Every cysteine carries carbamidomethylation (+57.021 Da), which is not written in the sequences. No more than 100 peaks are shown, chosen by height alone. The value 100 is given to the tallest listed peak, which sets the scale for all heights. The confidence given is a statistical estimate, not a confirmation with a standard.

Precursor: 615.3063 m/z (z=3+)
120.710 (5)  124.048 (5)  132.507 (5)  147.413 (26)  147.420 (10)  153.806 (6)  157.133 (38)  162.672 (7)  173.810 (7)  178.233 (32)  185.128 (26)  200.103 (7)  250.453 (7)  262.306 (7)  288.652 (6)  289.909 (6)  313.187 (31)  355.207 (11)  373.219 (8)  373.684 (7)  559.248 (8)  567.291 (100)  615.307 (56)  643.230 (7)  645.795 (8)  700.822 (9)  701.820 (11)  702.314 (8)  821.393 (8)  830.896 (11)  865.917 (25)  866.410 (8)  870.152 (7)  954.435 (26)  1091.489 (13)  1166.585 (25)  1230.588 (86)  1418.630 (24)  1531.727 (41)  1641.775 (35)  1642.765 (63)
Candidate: LAQLQAQHGGTGDPN[+0.9840]HAK [fairly confident, 95%]
Modifications: deamidation on N15 | Chemical formula: C77H122N26O27 | Share of listed intensity explained: 62% | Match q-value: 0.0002 | Protein match: Programmed cell death protein 5 (LOC113496100, A0A7E5VRV6) | Protein positions: 14-31 | Organism: Trichoplusia ni | Observed mass: 1842.897 Da | Order not shown by the fragments: A6-Q7, G9-D13, P14-N15, H16-K18
Fragment ions: 567.291 is y5+, 1642.765 is y16-NH3+, 615.307 is p+++, 1531.727 is y15+, 157.133 is a2+, 1641.775 is y16-H2O+, 313.187 is b3+, 185.128 is b2+, 954.435 is y10+, 865.917 is y17++, 1418.630 is y14+, 1091.489 is y11+, 355.207 is y3+, 700.822 is y14-H2O++, 821.393 is y16-H2O++, 645.795 is y13++, 200.103 is internal AQ

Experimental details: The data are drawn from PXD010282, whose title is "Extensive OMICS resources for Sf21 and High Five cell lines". The study covers Spodoptera frugiperda and Trichoplusia ni. The sample: strain: High Five; material: cells; extract: tryptic peptides, high pH reversed-phase prefractionated; method: MaxQuant Andromeda peak list, HCD FTMS. The protein sample was treated with trypsin for digestion. Note that fragments of known charge are reported as if singly charged.